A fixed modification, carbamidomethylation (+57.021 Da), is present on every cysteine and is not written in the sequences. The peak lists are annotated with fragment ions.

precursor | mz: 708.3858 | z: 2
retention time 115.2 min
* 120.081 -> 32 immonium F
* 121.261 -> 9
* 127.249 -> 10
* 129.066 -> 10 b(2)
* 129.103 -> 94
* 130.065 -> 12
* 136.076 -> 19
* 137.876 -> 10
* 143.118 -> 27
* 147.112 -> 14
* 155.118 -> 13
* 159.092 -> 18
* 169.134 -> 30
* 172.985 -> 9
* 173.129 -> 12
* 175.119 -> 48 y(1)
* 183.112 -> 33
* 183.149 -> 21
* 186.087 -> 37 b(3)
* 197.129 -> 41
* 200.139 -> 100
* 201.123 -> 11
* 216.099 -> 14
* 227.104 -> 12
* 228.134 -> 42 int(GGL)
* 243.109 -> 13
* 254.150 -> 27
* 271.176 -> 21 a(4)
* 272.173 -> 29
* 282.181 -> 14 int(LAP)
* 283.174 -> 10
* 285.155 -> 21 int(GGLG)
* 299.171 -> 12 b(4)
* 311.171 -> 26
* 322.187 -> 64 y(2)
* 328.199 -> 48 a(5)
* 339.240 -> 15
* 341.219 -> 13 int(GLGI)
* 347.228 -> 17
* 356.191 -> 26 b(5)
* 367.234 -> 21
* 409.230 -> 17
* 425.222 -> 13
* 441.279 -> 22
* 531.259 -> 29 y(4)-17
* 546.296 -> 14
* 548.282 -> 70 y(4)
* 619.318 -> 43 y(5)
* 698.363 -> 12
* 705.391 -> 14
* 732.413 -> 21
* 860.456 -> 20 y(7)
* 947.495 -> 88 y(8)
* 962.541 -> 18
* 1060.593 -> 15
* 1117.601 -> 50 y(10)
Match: AGGLGISQLAPEFR
Conf.: secure, 99%
PTMs: none; Molecular formula: C63H102N18O19; Calculated monoisotopic mass: 1414.7569 Da; Precursor mass error: +0.1 ppm; Explained intensity: 46%; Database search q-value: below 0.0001; From protein: Exonuclease (sbcC, B4F2Y5); Species: Proteus mirabilis

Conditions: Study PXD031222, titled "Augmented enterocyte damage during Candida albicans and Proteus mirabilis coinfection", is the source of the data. The study covers Candida albicans and Proteus mirabilis HI4320. Experimental condition: strain: HI4320; medium: KBM cell culture medium; treatment: none (unconditioned medium); time: 5 h. Peptides were produced with trypsin as the protease. Measured on Q Exactive HF.